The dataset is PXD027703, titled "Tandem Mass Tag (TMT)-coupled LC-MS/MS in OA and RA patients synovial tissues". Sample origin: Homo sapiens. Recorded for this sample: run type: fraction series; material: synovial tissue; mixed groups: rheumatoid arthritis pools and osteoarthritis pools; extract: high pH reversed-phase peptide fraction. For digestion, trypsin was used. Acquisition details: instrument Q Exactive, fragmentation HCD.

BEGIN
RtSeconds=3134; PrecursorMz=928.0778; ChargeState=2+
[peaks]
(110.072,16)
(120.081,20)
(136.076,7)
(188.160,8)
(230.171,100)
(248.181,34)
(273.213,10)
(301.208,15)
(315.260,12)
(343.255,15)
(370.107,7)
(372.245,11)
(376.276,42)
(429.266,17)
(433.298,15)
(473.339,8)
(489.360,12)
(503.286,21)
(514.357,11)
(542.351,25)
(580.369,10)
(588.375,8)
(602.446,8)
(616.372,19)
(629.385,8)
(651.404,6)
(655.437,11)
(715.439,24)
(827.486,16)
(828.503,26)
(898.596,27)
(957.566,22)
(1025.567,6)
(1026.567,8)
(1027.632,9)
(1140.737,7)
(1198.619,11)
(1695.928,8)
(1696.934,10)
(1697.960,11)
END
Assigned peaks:
ion	m/z
y1	376.276
y2	489.360
y3	602.446
y6	898.596
y7	1027.632
b1	343.255
b2	503.286
b3	616.372
b4	715.439
b6	957.566
a1	315.260
a3	588.375
tag ion	230.171
Likeliest peptide: (+229.16)-IC(+57.02)IVIEPAQLLK(+229.16) (99%)
Modifications: a TMT 6/10/11-plex tag on the N-terminus, carbamidomethylation on C2 and a TMT 6/10/11-plex tag on K12 | Formula: C80[13C]8H153N17[15N]2O21S | Theoretical neutral mass: 1854.1418 Da | Share of listed intensity explained: 48% | Backbone bonds with an ion: 9 of 11 | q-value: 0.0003